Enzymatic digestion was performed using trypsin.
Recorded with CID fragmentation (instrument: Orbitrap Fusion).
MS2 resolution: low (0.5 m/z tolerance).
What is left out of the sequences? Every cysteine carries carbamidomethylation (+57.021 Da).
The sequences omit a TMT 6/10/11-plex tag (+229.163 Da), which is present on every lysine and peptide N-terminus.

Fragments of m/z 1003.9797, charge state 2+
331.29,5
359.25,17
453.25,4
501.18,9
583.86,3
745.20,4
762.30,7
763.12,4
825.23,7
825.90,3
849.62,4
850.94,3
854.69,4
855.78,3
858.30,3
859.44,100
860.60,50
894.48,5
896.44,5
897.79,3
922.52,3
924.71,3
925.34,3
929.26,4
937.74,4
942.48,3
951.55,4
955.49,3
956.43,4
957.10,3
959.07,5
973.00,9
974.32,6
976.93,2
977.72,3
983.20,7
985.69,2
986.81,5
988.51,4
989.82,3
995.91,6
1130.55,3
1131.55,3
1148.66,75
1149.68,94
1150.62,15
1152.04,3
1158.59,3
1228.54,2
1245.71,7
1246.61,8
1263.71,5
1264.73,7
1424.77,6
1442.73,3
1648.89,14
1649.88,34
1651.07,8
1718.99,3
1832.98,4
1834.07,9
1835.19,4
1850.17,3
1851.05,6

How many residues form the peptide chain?
Length: 15 residues.

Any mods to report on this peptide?
Negative.

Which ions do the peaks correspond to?
y_3 = 453.25 | y_7 = 849.62 | y_10 = 1148.66 | y_11 = 1263.71 | y_14 = 1648.89 | b_1 = 359.25 | b_5 = 859.44 | b_6 = 956.43 | b_8 = 1158.59 | b_14 = 1832.98 | y_10-NH3 = 1131.55 | y_11-NH3 = 1246.61 | b_9-NH3 = 1228.54 | b_11-NH3 = 1424.77 | a_1 = 331.29 | b_5 M+1 = 860.60

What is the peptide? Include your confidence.
EPQCDPMASPVLYDR
Match probability: 99%